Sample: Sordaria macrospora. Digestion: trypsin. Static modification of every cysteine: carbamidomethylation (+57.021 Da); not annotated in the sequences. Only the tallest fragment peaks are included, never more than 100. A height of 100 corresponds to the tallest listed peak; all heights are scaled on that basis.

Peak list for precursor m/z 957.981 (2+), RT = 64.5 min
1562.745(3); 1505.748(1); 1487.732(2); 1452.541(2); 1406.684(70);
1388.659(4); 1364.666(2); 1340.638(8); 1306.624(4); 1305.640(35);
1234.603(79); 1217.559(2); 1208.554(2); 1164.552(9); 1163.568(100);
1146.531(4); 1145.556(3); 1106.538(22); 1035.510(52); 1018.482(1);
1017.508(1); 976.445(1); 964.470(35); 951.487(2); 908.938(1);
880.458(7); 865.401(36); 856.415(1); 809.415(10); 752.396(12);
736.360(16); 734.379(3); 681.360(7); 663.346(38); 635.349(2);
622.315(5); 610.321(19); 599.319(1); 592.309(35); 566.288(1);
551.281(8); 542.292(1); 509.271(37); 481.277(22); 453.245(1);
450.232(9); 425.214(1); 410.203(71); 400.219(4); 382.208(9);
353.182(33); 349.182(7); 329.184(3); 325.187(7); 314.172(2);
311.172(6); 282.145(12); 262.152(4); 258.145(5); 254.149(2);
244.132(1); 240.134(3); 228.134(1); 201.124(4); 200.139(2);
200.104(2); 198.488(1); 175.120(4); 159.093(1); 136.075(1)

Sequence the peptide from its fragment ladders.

The precursor m/z of 957.981 at charge 2+ translates to a neutral mass of 1913.947 Da.

y ions in order from the C-terminus, measured from water plus a proton (19.018):
y1 175.120: +156.102 = R
y2 262.152: +87.032 = S
y3 349.182: +87.030 = S
y4 450.232: +101.050 = T
y5 551.281: +101.049 = T
y6 622.315: +71.034 = A
y7 736.360: +114.045 = N
y8 865.401: +129.041 = E
y9 964.470: +99.069 = V
y10 1035.510: +71.040 = A
y11 1106.538: +71.028 = A
y12 1163.568: +57.030 = G
y13 1234.603: +71.035 = A
y14 1305.640: +71.037 = A
y15 1406.684: +101.044 = T
y16 1505.748: +99.064 = V
How far from the last y ion to MH+? 409.21 = a gap that this step does not resolve

The b ions, taken from the N-terminus, build up from a proton (1.007):
b? 282.145: +281.138 = a gap that this step does not resolve
b? 353.182: +71.037 = A
b? 410.203: +57.021 = G
b? 509.271: +99.068 = V
b? 610.321: +101.050 = T
b? 681.360: +71.039 = A
b? 752.396: +71.036 = A
b? 809.415: +57.019 = G
b? 880.458: +71.043 = A
b? 951.487: +71.029 = A
b? 1364.666: +413.179 = a gap that this step does not resolve

The steps fix [281.138]AGVTAAGAAVENATTSSR, where a mass stands for residues that they leave open.

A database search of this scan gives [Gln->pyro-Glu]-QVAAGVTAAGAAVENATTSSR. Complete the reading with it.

[Gln->pyro-Glu]-QVA weighs 281.138, for the gap of 281.138.
Calculated mass 1913.944 Da; observed 1913.947 Da.

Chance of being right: 99%
Fragment assignments: 1163.568 -> y12 | 1234.603 -> y13 | 410.203 -> b5 | 1406.684 -> y15 | 1035.510 -> y10 | 663.346 -> b8-H2O | 509.271 -> b6 | 865.401 -> y8 | 1305.640 -> y14 | 592.309 -> b7-H2O | 964.470 -> y9 | 353.182 -> b4 | 1106.538 -> y11 | 481.277 -> a6 | 610.321 -> b7 | 736.360 -> y7 | 752.396 -> b9 | 282.145 -> b3 | 809.415 -> b10 | 382.208 -> a5 | 450.232 -> y4 | 551.281 -> y5 | 349.182 -> y3 | 681.360 -> b8 | 325.187 -> a4 | 880.458 -> b11 | 622.315 -> y6 | 258.145 -> int GVT | 175.120 -> y1 | 1388.659 -> y15-H2O | 262.152 -> y2 | 1146.531 -> y12-NH3 | 201.124 -> int VT | 329.184 -> int AGVT | 1145.556 -> y12-H2O | 734.379 -> b9-H2O | 240.134 -> int GVT-H2O | 200.104 -> int AAG | 1487.732 -> y16-H2O | 1364.666 -> b16 | 951.487 -> b12 | 254.149 -> a3 | 1505.748 -> y16 | 244.132 -> int TAA | 228.134 -> int AGV | 1017.508 -> y10-H2O | 1018.482 -> y10-NH3